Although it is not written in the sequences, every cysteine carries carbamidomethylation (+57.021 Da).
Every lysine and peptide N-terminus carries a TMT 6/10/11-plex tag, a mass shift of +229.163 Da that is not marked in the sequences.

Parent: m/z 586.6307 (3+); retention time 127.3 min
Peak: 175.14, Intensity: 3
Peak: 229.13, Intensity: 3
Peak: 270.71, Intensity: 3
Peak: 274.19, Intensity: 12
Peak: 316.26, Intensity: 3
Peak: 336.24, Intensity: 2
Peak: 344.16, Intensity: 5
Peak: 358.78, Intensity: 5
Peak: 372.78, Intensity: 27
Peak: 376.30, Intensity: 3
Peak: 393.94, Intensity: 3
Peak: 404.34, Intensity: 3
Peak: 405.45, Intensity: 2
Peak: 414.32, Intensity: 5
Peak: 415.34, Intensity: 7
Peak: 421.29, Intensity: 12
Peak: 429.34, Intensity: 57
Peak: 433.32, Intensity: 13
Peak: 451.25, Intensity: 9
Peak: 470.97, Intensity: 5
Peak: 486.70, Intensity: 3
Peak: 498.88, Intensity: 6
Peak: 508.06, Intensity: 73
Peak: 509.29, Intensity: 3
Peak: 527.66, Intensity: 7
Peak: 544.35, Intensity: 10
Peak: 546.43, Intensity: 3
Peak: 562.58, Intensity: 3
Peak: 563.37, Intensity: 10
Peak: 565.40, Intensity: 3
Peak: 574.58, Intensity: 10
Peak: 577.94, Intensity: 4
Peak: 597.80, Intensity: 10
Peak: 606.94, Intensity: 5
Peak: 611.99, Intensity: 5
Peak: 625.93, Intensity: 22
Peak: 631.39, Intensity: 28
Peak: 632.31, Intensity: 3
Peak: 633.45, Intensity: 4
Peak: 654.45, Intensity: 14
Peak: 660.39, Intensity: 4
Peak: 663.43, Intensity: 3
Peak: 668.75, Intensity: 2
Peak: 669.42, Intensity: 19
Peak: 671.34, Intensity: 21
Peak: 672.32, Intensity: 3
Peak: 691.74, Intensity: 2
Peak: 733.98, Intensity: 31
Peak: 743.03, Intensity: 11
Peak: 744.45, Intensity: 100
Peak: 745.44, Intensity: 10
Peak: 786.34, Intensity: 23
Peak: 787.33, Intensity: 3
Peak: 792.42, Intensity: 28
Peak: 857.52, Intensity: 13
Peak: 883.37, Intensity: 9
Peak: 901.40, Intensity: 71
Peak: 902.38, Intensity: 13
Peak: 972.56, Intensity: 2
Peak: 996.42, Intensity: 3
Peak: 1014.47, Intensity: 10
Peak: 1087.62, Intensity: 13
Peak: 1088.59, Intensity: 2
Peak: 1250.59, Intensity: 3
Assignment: AICGLIDDYSM[+15.9949]VR (99%)
PTMs: oxidation on M11 | Formula: C72[13C]4H125N18[15N]O24S2 | Precursor error: +0.7 ppm | Cleavages seen: 10 of 12 | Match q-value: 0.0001 | Observed mass: 1756.870 Da | Residues the ladder does not order: A1-I2, C3-G4
Peak annotations: [(175.14, "y1+"), (274.19, "y2+"), (336.24, "y5++"), (372.78, "b5++"), (393.94, "y6++"), (414.32, "b2+"), (421.29, "y3+"), (429.34, "b6++"), (451.25, "y7++"), (486.70, "b7++"), (498.88, "y8-H2O++"), (508.06, "y8++"), (544.35, "b8++"), (546.43, "a3+"), (625.93, "b9++"), (631.39, "b4+"), (632.31, "b4+ M+1"), (660.39, "b10-H2O++"), (669.42, "b10++"), (671.34, "y5+"), (672.32, "y5+ M+1"), (733.98, "b11-H2O++"), (743.03, "b11++"), (744.45, "b5+"), (745.44, "b5+ M+1"), (786.34, "y6+"), (787.33, "y6+ M+1"), (792.42, "b12++"), (857.52, "b6+"), (883.37, "y7-H2O+"), (901.40, "y7+"), (902.38, "y7+ M+1"), (972.56, "b7+"), (996.42, "y8-H2O+"), (1014.47, "y8+"), (1087.62, "b8+"), (1088.59, "b8+ M+1"), (1250.59, "b9+")]

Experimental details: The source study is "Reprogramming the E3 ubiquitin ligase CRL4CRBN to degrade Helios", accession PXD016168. Material from Homo sapiens was analysed. Sample details: run type: fraction series; strain: Jurkat; material: cells; health: T-cell acute lymphoblastic leukemia cell line; time: 4 hours; tmt channels: vehicle (DMSO) x3, ALV1 1 µM, ALV2 1 µM; fraction: 3. Cleavage enzyme: trypsin. Note that the data were acquired on Orbitrap Fusion Lumos with CID fragmentation. Fragment masses are of low resolution, good to about 0.5 m/z.